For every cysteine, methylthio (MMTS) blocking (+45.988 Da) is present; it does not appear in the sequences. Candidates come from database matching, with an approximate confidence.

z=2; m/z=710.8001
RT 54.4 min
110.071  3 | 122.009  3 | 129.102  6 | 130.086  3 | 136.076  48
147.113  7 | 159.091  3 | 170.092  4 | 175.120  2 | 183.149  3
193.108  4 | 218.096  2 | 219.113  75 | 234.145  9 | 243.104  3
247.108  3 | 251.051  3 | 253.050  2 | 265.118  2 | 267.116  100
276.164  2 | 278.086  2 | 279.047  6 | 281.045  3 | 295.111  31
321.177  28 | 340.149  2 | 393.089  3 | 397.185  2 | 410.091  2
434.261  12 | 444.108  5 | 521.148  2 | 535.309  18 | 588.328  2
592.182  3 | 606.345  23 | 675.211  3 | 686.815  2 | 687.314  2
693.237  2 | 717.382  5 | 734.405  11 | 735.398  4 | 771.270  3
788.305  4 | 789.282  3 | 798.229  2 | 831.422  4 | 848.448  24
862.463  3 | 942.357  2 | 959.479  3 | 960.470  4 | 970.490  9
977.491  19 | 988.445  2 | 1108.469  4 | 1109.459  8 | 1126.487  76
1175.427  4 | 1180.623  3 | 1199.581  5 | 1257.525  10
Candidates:
#1 YMCENQATISSK: 0.99
Formula: C57H93N15O21S3
Mass error: +1.7 ppm
Explained intensity: 74%
Cleavages seen: 11 of 11
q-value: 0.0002
Species: Rattus norvegicus
Neutral mass: 1419.586 Da
Marked peaks: 147.113: y1, 234.145: y2, 321.177: y3, 434.261: y4, 535.309: y5, 606.345: y6, 734.405: y7, 848.448: y8, 977.491: y9, 1126.487: y10, 1257.525: y11, 295.111: b2, 444.108: b3, 129.102: y1-H2O, 130.086: y1-NH3, 717.382: y7-NH3, 831.422: y8-NH3, 959.479: y9-H2O, 960.470: y9-NH3, 1108.469: y10-H2O, 1109.459: y10-NH3, 798.229: b6-NH3, 267.116: a2, 251.051: internal CE-CO, 253.050: internal MC-CO, 279.047: internal CE, 281.045: internal MC, 393.089: internal CEN, 521.148: internal CENQ, 136.076: Imm-Y

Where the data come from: Sample from Rattus norvegicus. Liver powder solubilised in 1% SDS, reduced with TCEP, alkylated with MMTS, SP4 cleanup, Lys-C/trypsin digestion, C18 desalting; 50 cm C18 nanoLC, 120 min gradient, Orbitrap Exploris 480 DDA with FAIMS (-40/-60 V). The sample: strain: BXH6 recombinant inbred; material: liver; genotype: Tuft1 nonsense mutant. Protease used: trypsin. The measurements used Orbitrap Exploris 480 as the mass spectrometer and HCD for fragmentation.